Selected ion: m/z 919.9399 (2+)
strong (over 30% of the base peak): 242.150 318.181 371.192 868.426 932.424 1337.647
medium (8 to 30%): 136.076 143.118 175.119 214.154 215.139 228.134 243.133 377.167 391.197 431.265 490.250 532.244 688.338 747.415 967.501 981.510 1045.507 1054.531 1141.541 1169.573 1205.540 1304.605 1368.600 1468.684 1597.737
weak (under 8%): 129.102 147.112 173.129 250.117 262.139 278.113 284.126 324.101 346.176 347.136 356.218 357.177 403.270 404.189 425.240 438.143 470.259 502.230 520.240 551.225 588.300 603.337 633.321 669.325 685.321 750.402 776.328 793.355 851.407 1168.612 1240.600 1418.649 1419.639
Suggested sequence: [Carbamidomethyl]-LAEMPADSGYPAYLGAR - 70% / LELNYC[Carbamidomethyl]IPM[Oxidation]GVQGGDR as its M+1 isotope - 15%
Different peptides fit this precursor.
Peak assignments for the first candidate: 175.119 y1 | 747.415 y7 | 967.501 y9 | 1054.531 y10 | 1240.600 y12 | 1337.647 y13 | 669.325 y13^2 | 1468.684 y14 | 1597.737 y15 | 242.150 b2 | 371.192 b3 | 502.230 b4 | 143.118 a1 | 214.154 a2 | 284.126 internal-PAD | 136.076 immonium Y

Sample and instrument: This sample is of Mus musculus origin. Experimental condition: genotype: wild type. Proteolytic enzyme: trypsin. Instrument and fragmentation method: Q Exactive Plus, HCD.